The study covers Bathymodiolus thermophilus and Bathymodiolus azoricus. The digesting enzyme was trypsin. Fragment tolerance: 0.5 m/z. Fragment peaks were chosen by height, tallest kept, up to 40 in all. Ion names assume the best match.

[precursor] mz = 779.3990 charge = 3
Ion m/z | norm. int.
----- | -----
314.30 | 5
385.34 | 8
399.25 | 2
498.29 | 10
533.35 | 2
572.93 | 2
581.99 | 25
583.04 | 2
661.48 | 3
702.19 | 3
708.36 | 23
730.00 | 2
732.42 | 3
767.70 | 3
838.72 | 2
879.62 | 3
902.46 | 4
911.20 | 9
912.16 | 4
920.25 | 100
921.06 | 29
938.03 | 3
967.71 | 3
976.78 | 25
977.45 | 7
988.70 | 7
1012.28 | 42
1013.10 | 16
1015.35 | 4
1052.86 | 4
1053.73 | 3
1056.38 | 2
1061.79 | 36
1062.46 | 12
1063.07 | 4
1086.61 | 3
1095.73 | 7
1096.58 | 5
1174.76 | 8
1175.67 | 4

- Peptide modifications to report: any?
  Reportable modification: yes; oxidation on M15.

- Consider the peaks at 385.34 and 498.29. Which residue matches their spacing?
  That is a gap of 112.95, so it matches leucine or isoleucine (L/I) (residue mass 113.08).

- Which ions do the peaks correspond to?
  314.30 b(3) | 385.34 b(4) | 498.29 b(5) | 533.35 y(5) | 572.93 y(11)-H2O^2 | 581.99 y(11)^2 | 661.48 y(6) | 708.36 y(20)^3 or b(7) | 732.42 y(7) | 838.72 b(16)^2 | 879.62 y(8) | 902.46 b(17)^2 | 911.20 y(17)-H2O^2 | 920.25 y(17)^2 | 938.03 b(18)^2 | 967.71 y(18)-H2O^2 | 976.78 y(18)^2 | 988.70 b(19)^2 | 1012.28 y(19)^2 | 1061.79 y(20)^2 | 1086.61 b(21)-H2O^2 | 1095.73 b(21)^2 | 1174.76 b(11) | 1175.67 b(11)+i

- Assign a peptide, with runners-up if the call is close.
  DVVALPILHDTPGEM(ox)AQATDVK, probability 99%

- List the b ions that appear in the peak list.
  b3, b4, b5, b11, b16, b17, b18, b19 and b21.

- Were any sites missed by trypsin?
  None present.